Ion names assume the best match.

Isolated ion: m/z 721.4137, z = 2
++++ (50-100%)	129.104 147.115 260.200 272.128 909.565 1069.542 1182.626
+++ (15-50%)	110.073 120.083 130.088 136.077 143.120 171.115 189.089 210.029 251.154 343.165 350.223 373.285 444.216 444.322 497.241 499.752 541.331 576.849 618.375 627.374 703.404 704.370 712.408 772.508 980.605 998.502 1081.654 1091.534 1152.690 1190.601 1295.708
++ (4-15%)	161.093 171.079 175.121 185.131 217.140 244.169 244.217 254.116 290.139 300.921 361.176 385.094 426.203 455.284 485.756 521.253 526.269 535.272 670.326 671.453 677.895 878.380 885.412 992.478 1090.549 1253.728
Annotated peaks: 147.12 y1, 260.20 y2, 373.29 y3, 444.32 y4, 671.45 y6, 772.51 y7, 909.57 y8, 455.28 y8 2+, 980.61 y9, 1081.65 y10, 541.33 y10 2+, 1152.69 y11, 576.85 y11 2+, 1253.73 y12, 627.37 y12 2+, 677.90 y13 2+, 189.09 b2, 290.14 b3, 361.18 b4, 670.33 b7, 885.41 b9, 998.50 b10, 499.75 b10 2+, 1069.54 b11, 535.27 b11 2+, 1182.63 b12, 1295.71 b13, 129.10 y1-H2O, 130.09 y1-NH3, 618.38 y12-H2O 2+, 171.08 b2-H2O, 272.13 b3-H2O, 343.17 b4-H2O, 444.22 b5-H2O, 526.27 b11-H2O 2+, 161.09 a2, 712.41 prec-H2O 2+, 185.13 int. IA, 110.07 Imm-H
Peptide matches:
  STTATAHTNIALIK: confident, 99%
Modifications: none
Calculated monoisotopic mass: 1440.7936 Da
Mass error: +13.3 ppm
Explained intensity: 71%
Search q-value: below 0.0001
From protein: diphosphomevalonate decarboxylase (mvaD, A0AB35FZ18)
Protein positions: 2-15
Observed mass: 1440.813 Da
Residues whose order the peaks leave open: none

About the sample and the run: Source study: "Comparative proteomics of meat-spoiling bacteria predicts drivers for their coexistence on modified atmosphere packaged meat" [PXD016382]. The sample: material: bacterial cells; medium: meat simulation medium; time: exponential growth phase. Protein digestion was performed with trypsin. MS2 spectra: HCD, acquired on Q Exactive HF-X.